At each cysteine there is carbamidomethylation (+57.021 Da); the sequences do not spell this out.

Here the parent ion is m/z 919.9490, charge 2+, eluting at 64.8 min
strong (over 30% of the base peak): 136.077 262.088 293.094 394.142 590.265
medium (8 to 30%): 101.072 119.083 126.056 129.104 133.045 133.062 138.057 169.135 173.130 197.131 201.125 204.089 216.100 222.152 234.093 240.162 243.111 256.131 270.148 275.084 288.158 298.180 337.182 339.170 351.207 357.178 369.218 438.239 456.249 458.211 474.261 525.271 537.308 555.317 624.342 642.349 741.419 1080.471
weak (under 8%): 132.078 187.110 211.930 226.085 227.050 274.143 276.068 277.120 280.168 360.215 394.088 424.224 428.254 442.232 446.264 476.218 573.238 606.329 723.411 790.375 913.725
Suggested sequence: SLSSVVSVTSSSQPVTCN - 90%
Mass error: +5.8 ppm; Matched intensity: 66%; Precursor neutral mass: 1837.883 Da; Order not shown by the fragments: S1-L2, S4-V5, V6-V8, T9-Q13, P14-V15
Peak labels: 101.072 -> Imm-Q, 133.045 -> Imm-C(cam), 133.062 -> y1, 169.135 -> int. PV-CO, 173.130 -> a2, 187.110 -> int. SV, 197.131 -> int. PV, 201.125 -> b2, 216.100 -> int. SQ, 234.093 -> int. TC-CO, 256.131 -> int. SSV-H2O, 262.088 -> int. TC, 270.148 -> b3-H2O, 274.143 -> int. SSV, 275.084 -> y2-H2O, 276.068 -> y2-NH3, 280.168 -> int. PVT-H2O, 288.158 -> b3, 293.094 -> y2, 298.180 -> int. PVT, 357.178 -> b4-H2O, 394.142 -> y3, 446.264 -> a5, 456.249 -> b5-H2O, 458.211 -> int. PVTC, 474.261 -> b5, 555.317 -> b6-H2O, 573.238 -> y5-NH3, 590.265 -> y5, 642.349 -> b7-H2O, 741.419 -> b8-H2O, 1080.471 -> y10

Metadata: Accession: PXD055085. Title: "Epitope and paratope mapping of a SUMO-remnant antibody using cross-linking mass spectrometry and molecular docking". Sample origin: Oryctolagus sp. 'Rabbit_OD'. Conditions of this sample: material: purified SUMO-remnant antibody; treatment: cross-linked with NQTGG peptide (DSS). Peptides were produced with chymotrypsin as the protease.